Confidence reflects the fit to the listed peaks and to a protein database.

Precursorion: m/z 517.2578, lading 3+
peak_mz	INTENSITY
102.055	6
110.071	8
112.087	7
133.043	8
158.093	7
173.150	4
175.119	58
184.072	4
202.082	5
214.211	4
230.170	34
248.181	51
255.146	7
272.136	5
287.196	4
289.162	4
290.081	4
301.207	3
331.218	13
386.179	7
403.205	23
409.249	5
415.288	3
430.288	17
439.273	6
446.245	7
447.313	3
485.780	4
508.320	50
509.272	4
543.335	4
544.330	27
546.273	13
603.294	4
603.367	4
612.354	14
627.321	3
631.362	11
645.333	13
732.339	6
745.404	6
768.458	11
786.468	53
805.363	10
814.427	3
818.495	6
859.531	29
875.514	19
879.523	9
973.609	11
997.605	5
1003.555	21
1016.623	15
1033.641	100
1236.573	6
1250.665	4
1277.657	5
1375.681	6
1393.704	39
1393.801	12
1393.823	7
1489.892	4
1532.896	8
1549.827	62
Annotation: 102.055 imm. E, 112.087 imm. R-NH3, 133.043 imm. C(cam), 158.093 y1-NH3, 175.119 y1, 230.170 whole tag, 272.136 y2-NH3, 289.162 y2, 331.218 b1, 386.179 y3-NH3, 403.205 y3, 430.288 b2, 544.330 b3, 603.367 a4, 627.321 y5-H2O, 631.362 b4, 645.333 y5, 745.404 b5, 805.363 y6
Interpretation: [+229.1629]-TVNSNC[+57.0215]EINNR
Confidence in the match: firm, 99%
Modifications: a TMT 6/10/11-plex tag on the N-terminus and carbamidomethylation on C6; Error: -0.1 ppm; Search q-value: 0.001; Protein match: Pericentriolar material 1 protein (PCM1, Q15154); Residues: 577-587; Stretches of unproven order: E7-I8

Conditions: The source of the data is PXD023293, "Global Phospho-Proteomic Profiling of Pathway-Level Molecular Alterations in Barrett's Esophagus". The sample originates from Homo sapiens. Sample conditions: material: esophageal biopsy; multiplexed: Barrett's esophagus, paired adjacent normal and non-Barrett's control biopsies. Peptides were produced with trypsin as the protease. Instrument: Q Exactive HF-X. Peaks come from MaxQuant's processed lists, in which most multiply charged fragments are given as 1+.